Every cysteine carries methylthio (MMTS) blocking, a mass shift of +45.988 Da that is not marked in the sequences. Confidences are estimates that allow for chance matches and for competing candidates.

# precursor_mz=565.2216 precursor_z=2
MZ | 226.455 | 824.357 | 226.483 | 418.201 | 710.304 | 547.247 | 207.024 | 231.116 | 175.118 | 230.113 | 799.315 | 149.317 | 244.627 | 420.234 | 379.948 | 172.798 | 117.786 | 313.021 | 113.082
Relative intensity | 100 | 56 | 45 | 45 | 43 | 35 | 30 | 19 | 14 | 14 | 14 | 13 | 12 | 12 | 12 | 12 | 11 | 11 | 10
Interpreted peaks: 175.118 = y1, 207.024 = b2, 418.201 = y4, 547.247 = y5, 710.304 = y6, 824.357 = y7
Peptide call: GCVNYEGADR
Conf.: 99%
Mods: only the fixed ones | Chemical formula: C44H68N14O17S2 | Theoretical neutral mass: 1128.4328 Da | Precursor error: -3.7 ppm | Share of listed intensity explained: 44% | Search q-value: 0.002 | Measured neutral mass: 1128.429 Da

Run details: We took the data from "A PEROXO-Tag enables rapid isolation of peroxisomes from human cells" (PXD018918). The sample was obtained from Homo sapiens. Conditions of this sample: strain: HEK293T; material: whole-cell lysate; extract: none (whole-cell digest); pool: Control-PEROXO and HA-PEROXO cells combined, high pH fractionated. The proteins were cleaved with trypsin. The instrument in this experiment was Q Exactive HF-X.